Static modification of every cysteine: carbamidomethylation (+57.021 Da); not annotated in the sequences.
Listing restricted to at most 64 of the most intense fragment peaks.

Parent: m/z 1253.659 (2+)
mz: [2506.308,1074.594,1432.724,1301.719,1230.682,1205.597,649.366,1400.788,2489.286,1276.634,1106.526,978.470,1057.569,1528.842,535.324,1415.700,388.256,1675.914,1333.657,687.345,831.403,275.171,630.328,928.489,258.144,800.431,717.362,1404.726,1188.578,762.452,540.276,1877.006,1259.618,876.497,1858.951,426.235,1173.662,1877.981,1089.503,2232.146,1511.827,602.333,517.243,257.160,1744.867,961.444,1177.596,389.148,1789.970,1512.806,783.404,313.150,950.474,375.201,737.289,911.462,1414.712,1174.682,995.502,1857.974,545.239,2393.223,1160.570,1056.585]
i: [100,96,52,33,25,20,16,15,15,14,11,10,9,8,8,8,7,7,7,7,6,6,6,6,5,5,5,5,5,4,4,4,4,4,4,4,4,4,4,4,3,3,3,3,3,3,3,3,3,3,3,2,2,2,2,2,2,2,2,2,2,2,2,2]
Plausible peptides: {"LKDCLSNFQVAGVPTNINFLQK": "confident, 99%"}
Formula: C112H180N30O33S | Calculated monoisotopic mass: 2505.3050 Da | Share of listed intensity explained: 92% | Bonds covered: 17 of 21 | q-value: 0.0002 | Order not fixed by the main ion series: K2-C4, P14-T15, Q21-K22
Peak labels:
257.160 → y2-H2O
258.144 → y2-NH3
275.171 → y2
313.150 → PTN internal
375.201 → FQV internal
388.256 → y3
389.148 → DCL internal
426.235 → PTNI internal
517.243 → b4
535.324 → y4
540.276 → PTNIN internal
602.333 → a5
630.328 → b5
649.366 → y5
687.345 → PTNINF internal
717.362 → b6
762.452 → y6
831.403 → b7
876.497 → y7
950.474 → a8
961.444 → b8-NH3
978.470 → b8
1056.585 → y9-H2O
1057.569 → y9-NH3
1074.594 → y9
1089.503 → b9-NH3
1106.526 → b9
1173.662 → y10
1177.596 → a10
1188.578 → b10-NH3
1205.597 → b10
1230.682 → y11
1259.618 → b11-NH3
1276.634 → b11
1301.719 → y12
1333.657 → b12
1400.788 → y13
1404.726 → a13
1414.712 → b13-H2O
1415.700 → b13-NH3
1432.724 → b13
1511.827 → y14-NH3
1528.842 → y14
1675.914 → y15
1744.867 → b16
1789.970 → y16
1877.006 → y17
2232.146 → b20
2393.223 → y21
2506.308 → p

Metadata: Sample origin: Arabidopsis thaliana. Sample conditions: strain: Col-0; material: root; treatment: biotin 150 µM, 1 h; extract: streptavidin pull-down of biotinylated proteins. Proteolysis was carried out with trypsin. The experiment used Q Exactive HF as its mass spectrometer. Where isotope peaks gave a fragment's charge, it was converted to its singly charged m/z.